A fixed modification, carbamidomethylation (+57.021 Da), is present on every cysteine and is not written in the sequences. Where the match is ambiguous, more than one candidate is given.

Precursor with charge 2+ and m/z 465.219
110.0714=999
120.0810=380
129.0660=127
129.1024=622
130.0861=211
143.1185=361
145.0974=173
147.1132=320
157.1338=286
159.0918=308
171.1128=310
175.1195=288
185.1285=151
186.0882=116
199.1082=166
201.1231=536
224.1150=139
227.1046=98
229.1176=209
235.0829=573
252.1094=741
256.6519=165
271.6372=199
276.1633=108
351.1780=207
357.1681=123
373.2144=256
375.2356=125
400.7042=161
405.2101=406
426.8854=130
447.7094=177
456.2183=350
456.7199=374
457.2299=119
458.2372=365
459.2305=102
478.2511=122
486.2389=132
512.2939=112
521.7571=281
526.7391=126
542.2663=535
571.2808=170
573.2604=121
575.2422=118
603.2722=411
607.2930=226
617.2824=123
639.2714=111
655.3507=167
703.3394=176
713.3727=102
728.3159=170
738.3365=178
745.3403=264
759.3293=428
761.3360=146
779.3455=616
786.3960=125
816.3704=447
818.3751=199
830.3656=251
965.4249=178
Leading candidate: VAGEDPEGR
Confidence: very likely, 90%
Formula: C37H60N12O16
Calculated mass: 928.4250 Da
Matched intensity: 17%
Cleavages seen: 5 of 8
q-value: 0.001
Source protein: Neuroblastoma amplified sequence (Nbas, E9Q411)
Protein's organism: Mus musculus
Stretches of unproven order: G3-E4, P6-G8
Assignments:
y7 759.33
parent-H2O 2+ isotope 456.72
y4 458.24
a2 143.12
parent-H2O 2+ 456.22
b2 171.11
y1 175.12
y8 830.37
y5 573.26
Apparently also in the isolation window: NHVAGQMLHGGGSK (3+), giving y1 147.11, b2 252.11, b3 351.18, y5 405.21, y6 542.27, b6 607.29, y7 655.35, b7 738.34, y8 786.40

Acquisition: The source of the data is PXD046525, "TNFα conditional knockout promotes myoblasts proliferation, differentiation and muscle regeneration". The analysed material came from Mus musculus. Recorded for this sample: material: primary myoblasts; genotype: floxed control (Tnf flox); time: 2 days differentiation; extract: cytoplasmic protein fraction. Digest: trypsin. The mass spectrometer used was Orbitrap Exploris 480, with HCD as the fragmentation method.